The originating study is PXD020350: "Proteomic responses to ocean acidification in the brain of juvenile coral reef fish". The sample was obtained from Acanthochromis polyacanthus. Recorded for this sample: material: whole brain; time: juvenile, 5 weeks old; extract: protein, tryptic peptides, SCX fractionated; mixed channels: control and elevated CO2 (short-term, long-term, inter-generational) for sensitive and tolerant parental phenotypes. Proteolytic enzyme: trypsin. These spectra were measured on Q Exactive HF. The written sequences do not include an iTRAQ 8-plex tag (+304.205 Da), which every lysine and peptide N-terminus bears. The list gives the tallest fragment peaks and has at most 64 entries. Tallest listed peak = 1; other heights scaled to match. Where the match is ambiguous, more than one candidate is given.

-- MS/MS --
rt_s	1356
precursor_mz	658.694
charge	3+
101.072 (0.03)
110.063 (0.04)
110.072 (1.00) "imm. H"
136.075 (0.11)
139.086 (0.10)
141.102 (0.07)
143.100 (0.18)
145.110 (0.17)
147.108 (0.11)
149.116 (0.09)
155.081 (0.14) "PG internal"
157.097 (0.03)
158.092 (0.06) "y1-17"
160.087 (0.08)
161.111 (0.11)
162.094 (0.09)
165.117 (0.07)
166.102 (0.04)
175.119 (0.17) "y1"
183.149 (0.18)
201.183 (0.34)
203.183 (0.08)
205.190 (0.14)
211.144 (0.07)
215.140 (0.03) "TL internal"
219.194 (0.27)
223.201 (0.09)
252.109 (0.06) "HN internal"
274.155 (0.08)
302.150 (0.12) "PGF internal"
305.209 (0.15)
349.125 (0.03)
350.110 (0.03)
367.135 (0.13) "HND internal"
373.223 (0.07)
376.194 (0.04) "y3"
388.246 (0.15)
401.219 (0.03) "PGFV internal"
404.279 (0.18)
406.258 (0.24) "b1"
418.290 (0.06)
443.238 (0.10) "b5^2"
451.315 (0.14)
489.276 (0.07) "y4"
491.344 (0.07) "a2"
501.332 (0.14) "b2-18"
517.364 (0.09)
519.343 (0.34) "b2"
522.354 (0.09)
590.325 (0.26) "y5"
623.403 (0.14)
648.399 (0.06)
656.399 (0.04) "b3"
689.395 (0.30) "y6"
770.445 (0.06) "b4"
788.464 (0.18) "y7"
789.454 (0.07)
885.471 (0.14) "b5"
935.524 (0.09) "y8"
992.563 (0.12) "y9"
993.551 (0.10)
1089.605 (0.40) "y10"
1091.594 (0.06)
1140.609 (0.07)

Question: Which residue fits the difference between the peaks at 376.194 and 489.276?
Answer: With a residue mass of 113.084, leucine or isoleucine (L/I) matches the gap of 113.082.

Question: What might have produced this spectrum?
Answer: TIHNDPGFVVTLSNR
Reliability: very strong, 99%
Alternatives: none

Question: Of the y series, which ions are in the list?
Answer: y1, y3, y4, y5, y6, y7, y8, y9 and y10.

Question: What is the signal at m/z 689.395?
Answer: That's y6 at m/z 689.395, in other words the last 6 residues (VTLSNR), charge 1+.

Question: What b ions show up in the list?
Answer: b1, b2, b3, b4 and b5.

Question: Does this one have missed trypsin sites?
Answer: Zero missed sites.